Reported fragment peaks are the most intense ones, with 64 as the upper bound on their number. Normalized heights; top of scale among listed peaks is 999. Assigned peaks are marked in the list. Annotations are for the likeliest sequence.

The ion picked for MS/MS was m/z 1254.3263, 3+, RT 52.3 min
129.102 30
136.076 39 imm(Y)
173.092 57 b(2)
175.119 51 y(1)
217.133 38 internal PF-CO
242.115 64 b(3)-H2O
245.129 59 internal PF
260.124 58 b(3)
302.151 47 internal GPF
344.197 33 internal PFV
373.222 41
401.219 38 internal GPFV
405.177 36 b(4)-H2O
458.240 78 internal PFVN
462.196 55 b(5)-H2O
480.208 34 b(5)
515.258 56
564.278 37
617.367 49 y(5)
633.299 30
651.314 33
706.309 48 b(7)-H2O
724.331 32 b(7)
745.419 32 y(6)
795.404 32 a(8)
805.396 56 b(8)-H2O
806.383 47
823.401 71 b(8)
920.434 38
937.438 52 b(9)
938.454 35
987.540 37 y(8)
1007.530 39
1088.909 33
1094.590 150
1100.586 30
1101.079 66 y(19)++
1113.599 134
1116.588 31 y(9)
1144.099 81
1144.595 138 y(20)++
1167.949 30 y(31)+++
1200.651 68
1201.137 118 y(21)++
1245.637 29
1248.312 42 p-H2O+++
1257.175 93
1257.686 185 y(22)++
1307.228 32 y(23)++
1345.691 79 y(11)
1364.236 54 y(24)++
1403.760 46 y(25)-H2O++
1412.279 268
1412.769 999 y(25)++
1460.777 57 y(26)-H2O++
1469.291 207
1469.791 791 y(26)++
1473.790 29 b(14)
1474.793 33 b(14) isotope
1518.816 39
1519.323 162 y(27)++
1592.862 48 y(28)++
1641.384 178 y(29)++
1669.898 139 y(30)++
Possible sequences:
1. TASYGPFVNPNVLLSSVNLQN[Deamidated]AKTQEELQSLLER, probability 0.25
2. TASYGPFVNPNVLLSSVNLQNAKTQ[Deamidated]EELQSLLER, probability 0.25
3. TASYGPFVNPNVLLSSVN[Deamidated]LQNAKTQEELQSLLER, probability 0.20
4. TASYGPFVNPNVLLSSVNLQ[Deamidated]NAKTQEELQSLLER, probability 0.15
Protein match: Uncharacterized protein (Amuc_1599, B2ULN2); Location: 458-491; Organism: Akkermansia muciniphila

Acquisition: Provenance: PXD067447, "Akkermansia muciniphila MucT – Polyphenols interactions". Material from Akkermansia muciniphila ATCC BAA-835 was analysed. Sample details: strain: MucT (ATCC BAA-835); material: cells; medium: basal medium; treatment: vehicle control; time: 21 h. Digestion protease: trypsin. Acquisition: HCD on Orbitrap Exploris 480.